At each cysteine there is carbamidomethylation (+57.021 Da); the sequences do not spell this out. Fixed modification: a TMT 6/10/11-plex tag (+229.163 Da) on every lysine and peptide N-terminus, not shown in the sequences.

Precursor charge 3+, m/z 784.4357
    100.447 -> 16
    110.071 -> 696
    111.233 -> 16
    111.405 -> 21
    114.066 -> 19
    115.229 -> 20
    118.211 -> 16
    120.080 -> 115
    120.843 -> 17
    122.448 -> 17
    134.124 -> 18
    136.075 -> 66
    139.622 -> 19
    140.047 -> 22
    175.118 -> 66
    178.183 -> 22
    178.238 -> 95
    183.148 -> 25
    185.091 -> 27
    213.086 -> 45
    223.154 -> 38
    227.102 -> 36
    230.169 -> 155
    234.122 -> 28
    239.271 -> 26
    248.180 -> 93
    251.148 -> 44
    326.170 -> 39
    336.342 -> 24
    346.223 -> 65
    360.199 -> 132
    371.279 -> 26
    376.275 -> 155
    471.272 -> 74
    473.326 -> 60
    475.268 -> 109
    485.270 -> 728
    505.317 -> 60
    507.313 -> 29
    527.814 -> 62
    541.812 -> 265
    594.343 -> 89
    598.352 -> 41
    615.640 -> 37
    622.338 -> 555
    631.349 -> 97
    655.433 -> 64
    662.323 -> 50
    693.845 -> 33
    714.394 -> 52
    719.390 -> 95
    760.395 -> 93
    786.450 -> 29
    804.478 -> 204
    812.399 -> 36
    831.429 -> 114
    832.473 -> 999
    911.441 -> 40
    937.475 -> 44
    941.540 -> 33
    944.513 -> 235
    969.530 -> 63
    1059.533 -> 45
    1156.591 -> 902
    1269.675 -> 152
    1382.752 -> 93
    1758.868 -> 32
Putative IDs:
* TSGFPIHLLPDIAEAGSLAGR (confidence 99%)
Mods: only the fixed ones | Chemical formula: C103[13C]4H172N27[15N]O31 | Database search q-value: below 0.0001 | Neutral mass: 2350.285 Da
What each peak is: 110.071 [H immonium] | 120.080 [F immonium] | 175.118 [y1] | 185.091 [PD-28 internal] | 213.086 [PD internal] | 223.154 [IH-28 internal] | 230.169 [cleaved tag] | 251.148 [IH internal] | 326.170 [LPD internal] | 475.268 [b3] | 485.270 [b7^2+] | 541.812 [b8^2+] | 594.343 [a4] | 598.352 [b9^2+] | 622.338 [b4] | 631.349 [y7] | 719.390 [b5] | 760.395 [y8] | 804.478 [a6] | 831.429 [y9] | 832.473 [b6] | 941.540 [a7] | 944.513 [y10] | 969.530 [b7] | 1059.533 [y11] | 1156.591 [y12] | 1269.675 [y13] | 1382.752 [y14]

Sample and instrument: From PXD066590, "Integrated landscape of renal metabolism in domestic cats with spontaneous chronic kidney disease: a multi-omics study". The sample analysed here came from Felis catus. The sample: material: kidney cortex. Proteins were digested with trypsin. Recorded on Orbitrap Fusion Lumos.